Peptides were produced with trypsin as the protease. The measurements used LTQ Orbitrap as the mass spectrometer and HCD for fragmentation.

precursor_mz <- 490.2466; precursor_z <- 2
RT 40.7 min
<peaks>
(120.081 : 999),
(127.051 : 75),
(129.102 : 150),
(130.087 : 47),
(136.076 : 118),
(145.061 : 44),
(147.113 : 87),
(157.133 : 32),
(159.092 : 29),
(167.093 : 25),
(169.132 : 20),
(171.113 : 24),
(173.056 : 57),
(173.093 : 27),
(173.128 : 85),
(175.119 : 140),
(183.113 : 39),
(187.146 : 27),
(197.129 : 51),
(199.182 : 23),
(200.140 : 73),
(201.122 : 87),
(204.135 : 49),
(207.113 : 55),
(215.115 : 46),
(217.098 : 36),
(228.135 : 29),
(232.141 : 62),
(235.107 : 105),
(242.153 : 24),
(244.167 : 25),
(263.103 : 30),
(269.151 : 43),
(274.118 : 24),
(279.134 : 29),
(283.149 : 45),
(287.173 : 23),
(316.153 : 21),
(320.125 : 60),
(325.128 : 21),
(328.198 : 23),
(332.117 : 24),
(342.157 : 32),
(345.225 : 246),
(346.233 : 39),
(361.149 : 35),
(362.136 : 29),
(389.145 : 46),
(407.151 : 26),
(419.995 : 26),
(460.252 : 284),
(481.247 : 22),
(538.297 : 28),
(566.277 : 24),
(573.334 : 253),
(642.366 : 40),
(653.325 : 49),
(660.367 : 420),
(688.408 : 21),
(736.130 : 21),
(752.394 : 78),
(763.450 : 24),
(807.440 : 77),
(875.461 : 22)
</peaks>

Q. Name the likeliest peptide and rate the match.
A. GDFSIDLGR
Confidence in the match: almost certain

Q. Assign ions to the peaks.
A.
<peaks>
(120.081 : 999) [immonium F],
(127.051 : 75) [none],
(129.102 : 150) [none],
(130.087 : 47) [none],
(136.076 : 118) [none],
(145.061 : 44) [a2],
(147.113 : 87) [none],
(157.133 : 32) [none],
(159.092 : 29) [none],
(167.093 : 25) [none],
(169.132 : 20) [none],
(171.113 : 24) [internal LG],
(173.056 : 57) [b2],
(173.093 : 27) [none],
(173.128 : 85) [internal SI-CO],
(175.119 : 140) [y1],
(183.113 : 39) [internal SI-H2O],
(187.146 : 27) [none],
(197.129 : 51) [none],
(199.182 : 23) [none],
(200.140 : 73) [none],
(201.122 : 87) [internal SI],
(204.135 : 49) [none],
(207.113 : 55) [internal FS-CO],
(215.115 : 46) [y2-NH3],
(217.098 : 36) [internal FS-H2O],
(228.135 : 29) [none],
(232.141 : 62) [y2],
(235.107 : 105) [internal FS],
(242.153 : 24) [none],
(244.167 : 25) [none],
(263.103 : 30) [internal DF],
(269.151 : 43) [none],
(274.118 : 24) [none],
(279.134 : 29) [none],
(283.149 : 45) [none],
(287.173 : 23) [y5^2+],
(316.153 : 21) [internal SID],
(320.125 : 60) [b3],
(325.128 : 21) [none],
(328.198 : 23) [y3-NH3],
(332.117 : 24) [none],
(342.157 : 32) [none],
(345.225 : 246) [y3],
(346.233 : 39) [none],
(361.149 : 35) [none],
(362.136 : 29) [none],
(389.145 : 46) [b4-H2O],
(407.151 : 26) [none],
(419.995 : 26) [none],
(460.252 : 284) [y4],
(481.247 : 22) [none],
(538.297 : 28) [none],
(566.277 : 24) [none],
(573.334 : 253) [y5],
(642.366 : 40) [none],
(653.325 : 49) [none],
(660.367 : 420) [y6],
(688.408 : 21) [none],
(736.130 : 21) [none],
(752.394 : 78) [none],
(763.450 : 24) [none],
(807.440 : 77) [y7],
(875.461 : 22) [none]
</peaks>

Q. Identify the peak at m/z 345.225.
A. Peak at m/z 345.225, assigned y3: the last 3 residues (LGR), charge 1+.

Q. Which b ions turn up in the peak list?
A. b2 and b3.

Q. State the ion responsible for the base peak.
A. Peak m/z 120.081 -> immonium F: the immonium ion of phenylalanine.

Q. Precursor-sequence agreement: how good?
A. That is an error of +1.6 ppm, since the calculated m/z is 490.2458.